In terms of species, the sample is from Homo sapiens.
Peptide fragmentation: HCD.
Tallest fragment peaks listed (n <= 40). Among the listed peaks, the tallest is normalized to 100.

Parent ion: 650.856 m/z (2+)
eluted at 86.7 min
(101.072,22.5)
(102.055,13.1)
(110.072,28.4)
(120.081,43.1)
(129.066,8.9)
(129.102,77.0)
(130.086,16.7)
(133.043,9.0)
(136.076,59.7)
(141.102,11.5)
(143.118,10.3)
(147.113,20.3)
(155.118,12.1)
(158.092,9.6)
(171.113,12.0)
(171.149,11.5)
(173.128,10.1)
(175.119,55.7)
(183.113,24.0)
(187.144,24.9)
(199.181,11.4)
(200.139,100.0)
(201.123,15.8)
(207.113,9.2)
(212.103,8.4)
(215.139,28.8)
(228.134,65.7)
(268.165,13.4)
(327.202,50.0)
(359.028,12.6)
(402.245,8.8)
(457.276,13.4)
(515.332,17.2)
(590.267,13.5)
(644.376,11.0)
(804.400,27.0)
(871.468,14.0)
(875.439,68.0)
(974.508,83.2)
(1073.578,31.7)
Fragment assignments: 175.119 = y1; 402.245 = y3; 515.332 = y4; 644.376 = y5; 804.400 = y6; 875.439 = y7; 974.508 = y8; 1073.578 = y9; 228.134 = b2; 327.202 = b3; 158.092 = y1-NH3; 200.139 = a2; 143.118 = internal-VA-CO; 171.113 = internal-VA; 101.072 = Q immonium; 102.055 = E immonium; 133.043 = C(cam) immonium
Putative peptide: NLVVAC[Carbamidomethyl]EIQVR (99%)
Elemental formula: C55H97N17O17S
Theoretical neutral mass: 1299.6969 Da
Share of listed intensity explained: 55%
Backbone bonds with an ion: 8 of 10
Source protein: Alpha-adducin (ADD1, P35611)
Taxon: Homo sapiens